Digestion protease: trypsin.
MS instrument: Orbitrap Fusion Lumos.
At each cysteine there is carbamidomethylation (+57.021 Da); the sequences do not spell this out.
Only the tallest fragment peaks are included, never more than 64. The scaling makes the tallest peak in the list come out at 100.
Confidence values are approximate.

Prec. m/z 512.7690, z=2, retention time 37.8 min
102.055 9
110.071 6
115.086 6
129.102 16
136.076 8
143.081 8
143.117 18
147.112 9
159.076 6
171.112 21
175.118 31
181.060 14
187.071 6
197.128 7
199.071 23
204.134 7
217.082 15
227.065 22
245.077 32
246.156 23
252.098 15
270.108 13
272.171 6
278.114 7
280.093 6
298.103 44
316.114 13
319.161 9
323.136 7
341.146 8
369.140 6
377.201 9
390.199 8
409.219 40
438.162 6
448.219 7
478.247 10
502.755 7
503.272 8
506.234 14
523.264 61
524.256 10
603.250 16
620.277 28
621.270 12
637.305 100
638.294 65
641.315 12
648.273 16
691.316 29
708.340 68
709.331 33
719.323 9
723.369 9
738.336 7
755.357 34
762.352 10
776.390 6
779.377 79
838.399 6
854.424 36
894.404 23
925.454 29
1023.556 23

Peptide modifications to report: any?
The answer is no.

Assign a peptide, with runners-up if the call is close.
VAVNYTTEK
Chance of being right: 99%
Competing matches: none found

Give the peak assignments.
y7 854.424, y6 755.357, y8 925.454, b2 171.112, a2 143.117, y1-H2O 129.102, y5 641.315, y4 478.247, y3 377.201, imm(E) 102.055, y1 147.112, imm(Y) 136.076, y6-NH3 738.336
Probably mixed in: EDAANNYAR (2+), giving y1 175.118, b2 245.077, y2 246.156, b3 316.114, y3 409.219, y4 523.264, y5 637.305, y6 708.340, y7 779.377, y8 894.404